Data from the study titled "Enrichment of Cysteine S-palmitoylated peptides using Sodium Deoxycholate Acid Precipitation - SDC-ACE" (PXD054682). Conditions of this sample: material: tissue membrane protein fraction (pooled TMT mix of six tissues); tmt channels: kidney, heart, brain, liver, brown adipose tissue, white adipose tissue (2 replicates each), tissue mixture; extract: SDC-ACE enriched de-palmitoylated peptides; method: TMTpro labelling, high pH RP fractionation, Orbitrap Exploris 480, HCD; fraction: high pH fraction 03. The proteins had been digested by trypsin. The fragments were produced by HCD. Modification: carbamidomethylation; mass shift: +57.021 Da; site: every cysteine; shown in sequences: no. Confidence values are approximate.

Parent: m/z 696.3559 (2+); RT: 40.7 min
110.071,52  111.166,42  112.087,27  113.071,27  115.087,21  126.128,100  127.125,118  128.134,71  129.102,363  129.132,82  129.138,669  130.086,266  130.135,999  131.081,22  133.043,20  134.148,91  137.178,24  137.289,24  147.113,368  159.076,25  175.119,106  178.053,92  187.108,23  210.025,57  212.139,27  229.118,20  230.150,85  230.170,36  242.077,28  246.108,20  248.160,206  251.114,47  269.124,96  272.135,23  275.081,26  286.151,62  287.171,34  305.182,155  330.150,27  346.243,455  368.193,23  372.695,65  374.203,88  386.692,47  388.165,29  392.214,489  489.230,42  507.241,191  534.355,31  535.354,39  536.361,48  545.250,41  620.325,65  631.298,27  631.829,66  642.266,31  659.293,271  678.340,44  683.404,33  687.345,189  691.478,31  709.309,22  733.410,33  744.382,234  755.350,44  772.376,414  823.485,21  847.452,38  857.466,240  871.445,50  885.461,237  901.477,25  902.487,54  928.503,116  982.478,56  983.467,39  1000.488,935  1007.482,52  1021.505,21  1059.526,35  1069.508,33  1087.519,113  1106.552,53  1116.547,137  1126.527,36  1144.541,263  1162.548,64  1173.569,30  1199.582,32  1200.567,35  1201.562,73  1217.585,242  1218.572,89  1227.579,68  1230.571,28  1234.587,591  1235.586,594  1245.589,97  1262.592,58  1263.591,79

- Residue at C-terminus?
  Lysine, K.

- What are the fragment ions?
  y1 +K = 147.113, y2 +T = 248.160, y3 +G = 305.182, y4 +S = 392.214, y5 +D = 507.241, y6 +I = 620.325, y7 +L = 733.410, y8 +N = 847.452, y9 +C = 1007.482, y10 +V = 1106.552, y11^2+ +R = 631.829, b2 +ER = 286.151, b4 +VC = 545.250, b5 +N = 659.293, b6 +L = 772.376, b6^2+ = 386.692, b7 +I = 885.461, b8 +D = 1000.488, b9 +S = 1087.519, b10 +G = 1144.541, b11 +T = 1245.589, y1-18 = 129.102, y1-17 = 130.086, y2-18 = 230.150, y3-18 = 287.171, y4-18 = 374.203, y5-18 = 489.230, b2-17 = 269.124, b3-17 = 368.193, b5-17 = 642.266, b6-17 = 755.350, b8-18 = 982.478, b8-17 = 983.467, b9-18 = 1069.508, b10-18 = 1126.527, b11-18 = 1227.579, a5 = 631.298, a6 = 744.382, a7 = 857.466, a9 = 1059.526, a10 = 1116.547, precursor-18^2+ = 687.345, internal-GT-28 = 131.081, internal-GT = 159.076, internal-ID = 229.118, internal-SGT = 246.108, internal-CN = 275.081, internal-CNL = 388.165, Imm-R-17 = 112.087, Imm-C(cam) = 133.043

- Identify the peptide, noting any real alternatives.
  ERVCNLIDSGTK
Certainty: highly likely
Other candidates: none close

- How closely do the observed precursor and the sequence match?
  A theoretical m/z of 696.3510 puts the error at +7.0 ppm.

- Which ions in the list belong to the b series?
  b2, b4, b5, b6, b7, b8, b9, b10 and b11.

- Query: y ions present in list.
  y1, y2, y3, y4, y5, y6, y7, y8, y9, y10 and y11.

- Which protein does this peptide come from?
  Methylmalonate-semialdehyde/malonate-semialdehyde dehydrogenase [acylating], mitochondrial (Aldh6a1, Q9EQ20, Mus musculus), residues 365 to 376.